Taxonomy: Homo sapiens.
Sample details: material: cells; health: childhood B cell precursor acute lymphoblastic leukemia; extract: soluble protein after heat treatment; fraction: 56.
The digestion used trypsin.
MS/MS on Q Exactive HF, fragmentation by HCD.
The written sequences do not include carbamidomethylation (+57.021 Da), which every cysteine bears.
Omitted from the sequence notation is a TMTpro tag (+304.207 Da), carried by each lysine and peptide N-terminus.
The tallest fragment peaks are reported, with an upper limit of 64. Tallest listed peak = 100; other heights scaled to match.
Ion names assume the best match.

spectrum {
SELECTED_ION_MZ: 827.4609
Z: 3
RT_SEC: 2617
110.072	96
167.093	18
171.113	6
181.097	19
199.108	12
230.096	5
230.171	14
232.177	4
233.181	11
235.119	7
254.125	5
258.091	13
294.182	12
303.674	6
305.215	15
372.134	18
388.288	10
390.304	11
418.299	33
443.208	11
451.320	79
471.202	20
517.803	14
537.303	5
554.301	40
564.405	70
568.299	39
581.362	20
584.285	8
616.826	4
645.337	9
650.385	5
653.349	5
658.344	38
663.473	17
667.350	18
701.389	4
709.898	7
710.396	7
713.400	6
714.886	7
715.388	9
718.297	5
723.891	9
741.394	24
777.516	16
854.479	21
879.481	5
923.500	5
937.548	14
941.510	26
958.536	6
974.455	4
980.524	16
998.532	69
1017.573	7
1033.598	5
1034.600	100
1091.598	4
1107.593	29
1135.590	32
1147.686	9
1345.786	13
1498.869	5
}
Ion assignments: y1 +K = 451.32, y2 +L = 564.41, y3 +V = 663.47, y4 +N = 777.52, y5 +C = 937.55, y6 +P = 1034.60, y6(2+) = 517.80, y7 +L = 1147.69, y9 +PT = 1345.79, b1 +L = 418.30, b2 +Y = 581.36, b3 +C = 741.39, b4 +L = 854.48, b5 +S = 941.51, b6 +G = 998.53, b7 +H = 1135.59, b7(2+) = 568.30, b8(2+) +P = 616.83, b9(2+) +T = 667.35, b10(2+) +L = 723.89, y6-NH3 = 1017.57, b5-H2O = 923.50, b6-H2O = 980.52, b9-H2O(2+) = 658.34, b10-H2O(2+) = 714.89, a1 = 390.30, a3 = 713.40, a7 = 1107.59, int(PT-CO) = 171.11, int(PT-H2O) = 181.10, int(PT) = 199.11, int(PC-CO) = 230.10, int(HP) = 235.12, int(PC) = 258.09, int(PCN) = 372.13, int(PCNV) = 471.20, int(PCNVL) = 584.29, imm H = 110.07, tag ion = 305.22, b10-H2O(2+) isotope = 715.39
Peptide candidates:
1. LYCLSGHPTLPCNVLK	firm, 99%
Modified residues: only the fixed ones
Elemental formula: C99[13C]14H184N24[15N]4O29S2
Precursor mass error: +1.3 ppm
Matched intensity: 82%
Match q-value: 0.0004
Protein's organism: Homo sapiens
Precursor neutral mass: 2479.361 Da
Stretches of unproven order: none